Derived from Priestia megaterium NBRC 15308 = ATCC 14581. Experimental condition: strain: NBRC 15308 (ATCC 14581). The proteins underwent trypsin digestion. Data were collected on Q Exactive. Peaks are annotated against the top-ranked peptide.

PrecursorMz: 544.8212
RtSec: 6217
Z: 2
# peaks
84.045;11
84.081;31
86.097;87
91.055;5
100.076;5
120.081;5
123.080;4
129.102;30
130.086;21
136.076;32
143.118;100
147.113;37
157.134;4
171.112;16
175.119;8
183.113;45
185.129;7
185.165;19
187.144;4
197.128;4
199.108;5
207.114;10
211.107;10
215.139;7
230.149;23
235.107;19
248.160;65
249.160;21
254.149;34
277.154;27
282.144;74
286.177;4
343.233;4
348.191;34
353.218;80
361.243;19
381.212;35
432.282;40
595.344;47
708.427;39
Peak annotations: y1 +K = 147.113, y2 +T = 248.160, y3 +L = 361.243, y4 +A = 432.282, y5 +Y = 595.344, y6 +L = 708.427, b2 +[Gln->pyro-Glu]-QV = 211.107, b3 +A = 282.144, b4 +V = 381.212, y1-18 = 129.102, y1-17 = 130.086, y2-18 = 230.149, y3-18 = 343.233, a1 = 84.045, a2 = 183.113, a3 = 254.149, a4 = 353.218, internal-VA-28 = 143.118, internal-AL-28 = 157.134, internal-VA = 171.112, internal-AL = 185.129, internal-LT-28 = 187.144, internal-LT-18 = 197.128, internal-YA-28 = 207.114, internal-LT = 215.139, internal-YA = 235.107, internal-LY-28 = 249.160, internal-LY = 277.154, internal-ALT = 286.177, internal-LYA = 348.191, imm. K-17 = 84.081, imm. L/I = 86.097, imm. Y = 136.076
Top candidate: [Gln->pyro-Glu]-QVAVLYALTK, secure
Modified residues: cyclisation to pyroglutamate on the N-terminus | Elemental formula: C52H85N11O14 | Backbone bonds with an ion: 8 of 9 | Protein: ATP synthase subunit alpha (atpA, A0A0B6AST7) | Protein positions: 433-442 | Species: Priestia megaterium | Observed mass: 1087.628 Da